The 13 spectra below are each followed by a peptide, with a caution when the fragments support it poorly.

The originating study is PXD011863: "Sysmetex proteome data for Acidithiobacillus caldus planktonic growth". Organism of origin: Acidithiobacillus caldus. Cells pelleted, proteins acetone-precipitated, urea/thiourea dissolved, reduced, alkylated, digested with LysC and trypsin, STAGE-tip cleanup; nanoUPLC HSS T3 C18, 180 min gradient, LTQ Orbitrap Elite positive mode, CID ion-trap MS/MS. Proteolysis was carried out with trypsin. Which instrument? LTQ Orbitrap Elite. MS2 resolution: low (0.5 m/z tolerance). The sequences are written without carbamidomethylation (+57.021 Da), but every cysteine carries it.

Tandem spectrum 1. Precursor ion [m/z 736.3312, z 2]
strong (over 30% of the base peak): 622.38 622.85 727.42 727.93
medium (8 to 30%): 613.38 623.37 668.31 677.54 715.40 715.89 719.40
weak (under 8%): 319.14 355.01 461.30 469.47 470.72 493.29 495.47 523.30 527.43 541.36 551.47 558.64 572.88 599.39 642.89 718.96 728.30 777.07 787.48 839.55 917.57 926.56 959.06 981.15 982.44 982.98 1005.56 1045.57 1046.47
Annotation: none
Sequence: no reliable match
Neutral mass: 1470.648 Da

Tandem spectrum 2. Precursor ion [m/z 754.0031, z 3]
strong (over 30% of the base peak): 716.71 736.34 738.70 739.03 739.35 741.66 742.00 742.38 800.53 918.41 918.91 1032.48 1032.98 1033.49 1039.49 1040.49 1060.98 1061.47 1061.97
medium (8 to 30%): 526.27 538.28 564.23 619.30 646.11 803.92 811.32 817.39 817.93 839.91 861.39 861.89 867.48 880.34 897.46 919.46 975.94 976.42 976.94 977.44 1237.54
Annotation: none
Sequence: no confident match
Neutral mass: 2258.987 Da

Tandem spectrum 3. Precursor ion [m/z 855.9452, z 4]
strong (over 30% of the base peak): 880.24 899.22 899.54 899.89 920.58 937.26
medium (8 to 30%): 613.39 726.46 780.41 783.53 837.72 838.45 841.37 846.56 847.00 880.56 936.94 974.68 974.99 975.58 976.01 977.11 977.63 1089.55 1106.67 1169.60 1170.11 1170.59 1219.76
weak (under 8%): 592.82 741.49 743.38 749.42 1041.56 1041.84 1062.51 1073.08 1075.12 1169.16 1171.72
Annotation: 592.82: y11++ | 613.39: b6 | 726.46: b7 | 783.53: b8 | 880.56: b9 | 899.54: y25+++ | 920.58: y17++ | 937.26: y26+++ | 974.68: y27+++ | 977.11: y18++ | 1041.84: y19++
Sequence: GIEAEILGPAQMEELGMQLLLGVAQGSRQEPR
Posterior probability: 90%
PTMs: none; Precursor error: -0.7 ppm; Share of listed intensity explained: 42%; Species: Acidithiobacillus caldus; Neutral mass: 3419.752 Da

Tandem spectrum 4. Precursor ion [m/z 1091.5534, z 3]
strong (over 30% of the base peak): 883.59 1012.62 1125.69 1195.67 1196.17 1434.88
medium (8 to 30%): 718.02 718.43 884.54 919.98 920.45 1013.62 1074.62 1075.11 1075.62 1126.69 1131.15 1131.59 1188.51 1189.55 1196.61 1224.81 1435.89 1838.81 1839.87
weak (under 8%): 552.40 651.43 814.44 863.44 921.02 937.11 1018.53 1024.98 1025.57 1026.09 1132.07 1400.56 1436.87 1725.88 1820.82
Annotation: 718.02: y13++ | 863.44: b14++ | 883.59: y8 | 884.54: y8 13C | 919.98: b15++ | 937.11: y17++ | 1012.62: y9 | 1013.62: y9 13C | 1024.98: b17++ | 1074.62: b18++ | 1125.69: y10 | 1126.69: y10 13C | 1131.15: b19++ | 1188.51: b9 | 1195.67: b20++ | 1224.81: y11 | 1400.56: b11 | 1434.88: y13 | 1435.89: y13 13C | 1725.88: b14 | 1820.82: b15-H2O | 1838.81: b15 | 1839.87: b15 13C
Sequence: EEANDYRYFPDPDLLPLVLEPAQIEAVR
Posterior probability: 90%
PTMs: none; Precursor error: -0.5 ppm; Share of listed intensity explained: 71%; Species: Acidithiobacillus caldus; Neutral mass: 3271.638 Da

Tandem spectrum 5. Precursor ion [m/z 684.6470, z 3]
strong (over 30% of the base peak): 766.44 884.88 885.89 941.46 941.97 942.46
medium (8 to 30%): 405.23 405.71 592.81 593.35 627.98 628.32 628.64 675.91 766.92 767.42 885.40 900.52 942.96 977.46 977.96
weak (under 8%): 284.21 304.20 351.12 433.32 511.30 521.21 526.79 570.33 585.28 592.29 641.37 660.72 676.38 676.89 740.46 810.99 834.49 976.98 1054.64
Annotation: none
Sequence: unknown
Neutral mass: 2050.919 Da

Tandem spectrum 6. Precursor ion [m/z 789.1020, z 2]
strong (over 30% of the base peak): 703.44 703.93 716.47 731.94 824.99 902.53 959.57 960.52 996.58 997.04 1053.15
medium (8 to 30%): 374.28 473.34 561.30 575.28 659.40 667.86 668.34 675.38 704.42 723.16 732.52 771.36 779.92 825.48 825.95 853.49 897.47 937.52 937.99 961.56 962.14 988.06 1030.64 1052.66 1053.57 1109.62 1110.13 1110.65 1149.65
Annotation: none
Sequence: no confident match
Neutral mass: 1576.189 Da

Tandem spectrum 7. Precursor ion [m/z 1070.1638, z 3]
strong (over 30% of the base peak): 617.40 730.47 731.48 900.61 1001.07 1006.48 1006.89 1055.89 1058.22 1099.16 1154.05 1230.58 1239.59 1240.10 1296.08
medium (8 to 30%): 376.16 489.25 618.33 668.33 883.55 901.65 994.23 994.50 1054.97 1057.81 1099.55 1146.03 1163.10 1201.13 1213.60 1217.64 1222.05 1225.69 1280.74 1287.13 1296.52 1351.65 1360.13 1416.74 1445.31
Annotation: none
Sequence: no peptide assigned
Neutral mass: 3207.470 Da

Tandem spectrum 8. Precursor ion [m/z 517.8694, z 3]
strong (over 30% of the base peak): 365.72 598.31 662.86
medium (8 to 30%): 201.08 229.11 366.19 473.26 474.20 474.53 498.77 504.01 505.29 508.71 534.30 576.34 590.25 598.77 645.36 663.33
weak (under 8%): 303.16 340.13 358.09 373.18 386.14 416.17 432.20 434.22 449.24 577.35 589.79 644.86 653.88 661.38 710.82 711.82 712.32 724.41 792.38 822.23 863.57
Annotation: none
Sequence: no confident match
Neutral mass: 1550.586 Da

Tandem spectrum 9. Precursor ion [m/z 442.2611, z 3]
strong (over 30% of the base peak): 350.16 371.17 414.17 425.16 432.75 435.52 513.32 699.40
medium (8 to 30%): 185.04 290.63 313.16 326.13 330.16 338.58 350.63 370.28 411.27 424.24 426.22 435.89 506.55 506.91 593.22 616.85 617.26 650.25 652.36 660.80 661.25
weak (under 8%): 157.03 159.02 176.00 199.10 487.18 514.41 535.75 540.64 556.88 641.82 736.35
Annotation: none
Sequence: unassigned
Neutral mass: 1323.761 Da

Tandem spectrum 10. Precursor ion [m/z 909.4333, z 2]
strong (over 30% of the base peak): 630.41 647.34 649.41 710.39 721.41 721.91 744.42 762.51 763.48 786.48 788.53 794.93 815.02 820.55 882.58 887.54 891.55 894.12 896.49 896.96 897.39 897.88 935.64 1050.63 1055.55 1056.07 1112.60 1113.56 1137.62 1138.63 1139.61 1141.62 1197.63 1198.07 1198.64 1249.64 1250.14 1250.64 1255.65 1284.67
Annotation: none
Sequence: no reliable match
Neutral mass: 1816.852 Da

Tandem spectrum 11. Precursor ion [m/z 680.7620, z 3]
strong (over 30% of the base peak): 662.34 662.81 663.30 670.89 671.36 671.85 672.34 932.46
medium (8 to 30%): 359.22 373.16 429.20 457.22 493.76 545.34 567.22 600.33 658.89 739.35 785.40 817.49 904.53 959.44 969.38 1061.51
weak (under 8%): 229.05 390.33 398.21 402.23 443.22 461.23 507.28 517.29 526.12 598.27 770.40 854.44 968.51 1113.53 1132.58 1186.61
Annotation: none
Sequence: no confident match
Neutral mass: 2039.264 Da

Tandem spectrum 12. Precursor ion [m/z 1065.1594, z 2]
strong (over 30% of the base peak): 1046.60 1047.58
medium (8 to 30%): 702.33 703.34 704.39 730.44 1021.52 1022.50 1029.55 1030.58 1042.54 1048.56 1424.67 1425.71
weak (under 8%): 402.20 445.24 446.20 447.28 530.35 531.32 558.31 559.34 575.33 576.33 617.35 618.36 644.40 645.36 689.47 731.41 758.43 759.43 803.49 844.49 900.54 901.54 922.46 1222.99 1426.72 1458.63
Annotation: none
Sequence: no confident match
Neutral mass: 2128.304 Da

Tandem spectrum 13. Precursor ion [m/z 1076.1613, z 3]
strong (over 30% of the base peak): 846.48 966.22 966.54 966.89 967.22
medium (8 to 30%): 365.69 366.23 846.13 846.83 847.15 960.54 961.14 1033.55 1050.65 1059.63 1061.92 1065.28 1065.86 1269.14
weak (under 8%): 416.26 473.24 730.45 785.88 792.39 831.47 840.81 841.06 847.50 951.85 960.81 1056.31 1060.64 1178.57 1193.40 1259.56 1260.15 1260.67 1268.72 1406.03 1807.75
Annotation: 365.69: y7++ | 416.26: y4 | 730.45: y7 | 846.48: y21+++ | 960.54: y25-H2O+++ or y25-NH3+++ | 966.54: y25+++ | 1259.56: y21-H2O++ | 1406.03: b24++
Sequence: NTDGSTDYGILQINSRWWCNDGRTPGSR
Posterior probability: 60%
Neutral mass: 3225.462 Da